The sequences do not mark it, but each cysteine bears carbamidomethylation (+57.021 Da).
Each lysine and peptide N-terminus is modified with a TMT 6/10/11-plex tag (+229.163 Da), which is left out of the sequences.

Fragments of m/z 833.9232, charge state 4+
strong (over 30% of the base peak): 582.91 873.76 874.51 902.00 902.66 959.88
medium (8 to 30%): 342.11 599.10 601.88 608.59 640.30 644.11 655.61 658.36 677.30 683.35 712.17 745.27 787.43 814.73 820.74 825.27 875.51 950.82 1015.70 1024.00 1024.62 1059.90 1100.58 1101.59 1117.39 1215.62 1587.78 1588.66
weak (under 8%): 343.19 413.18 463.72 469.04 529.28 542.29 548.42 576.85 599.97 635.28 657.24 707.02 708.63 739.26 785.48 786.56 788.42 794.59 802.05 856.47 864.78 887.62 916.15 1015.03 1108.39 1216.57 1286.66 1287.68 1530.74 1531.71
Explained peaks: 548.42 = y3 +TAK | 469.04 = y7²⁺ | 599.10 = y9²⁺ +FI | 655.61 = y10²⁺ +L | 712.17 = y11²⁺ +L | 825.27 = y13²⁺ +PE | 873.76 = y14²⁺ +P | 582.91 = y14³⁺ | 902.00 = y15²⁺ +G | 601.88 = y15³⁺ | 959.88 = y16²⁺ +D | 1024.00 = y17²⁺ +E | 683.35 = y17³⁺ | 1059.90 = y18²⁺ +A | 707.02 = y18³⁺ | 1117.39 = y19²⁺ +D | 745.27 = y19³⁺ | 820.74 = y21³⁺ +PE | 529.28 = b3 +IGE | 658.36 = b4 +E | 787.43 = b5 +Q[Deamidated] | 874.51 = b6 +S | 1100.58 = b8 +PE | 1215.62 = b9 +D | 608.59 = b9²⁺ | 1286.66 = b10 +A | 644.11 = b10²⁺ | 1530.74 = b12 +ED | 1587.78 = b13 +G | 794.59 = b13²⁺ | 950.82 = y16-H2O²⁺ | 856.47 = b6-H2O | 785.48 = b13-H2O²⁺ | 640.30 = b4-H2O or y16³⁺ | 788.42 = b5 M+1 | 875.51 = b6 M+1 | 1216.57 = b9 M+1 | 1287.68 = b10 M+1 | 1531.71 = b12 M+1 | 1588.66 = b13 M+1
Proposed peptides:
1. IGEEQ[Deamidated]SPEDAEDGPPELLFIHGGHTAK: firm
Modified residues: deamidation on Q5
Matched intensity: 78%
Cleavages seen: 16 of 26
Protein match: Histone-binding protein RBBP4 (RBBP4, Q09028)
Protein positions: 350-376
Protein's organism: Homo sapiens
Order not fixed by the main ion series: I1-E3, P7-E8, P15-E16, F19-I20, H21-H24, T25-K27

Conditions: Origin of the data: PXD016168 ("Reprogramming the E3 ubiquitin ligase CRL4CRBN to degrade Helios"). Origin (species): Homo sapiens. The sample: run type: fraction series; strain: Jurkat; material: cells; health: T-cell acute lymphoblastic leukemia cell line; time: 4 hours; tmt channels: vehicle (DMSO) x3, ALV1 1 µM, ALV2 1 µM; fraction: 15. Digestion: trypsin. These are CID spectra acquired on Orbitrap Fusion Lumos. Low-resolution MS/MS; allow 0.5 m/z on fragment masses.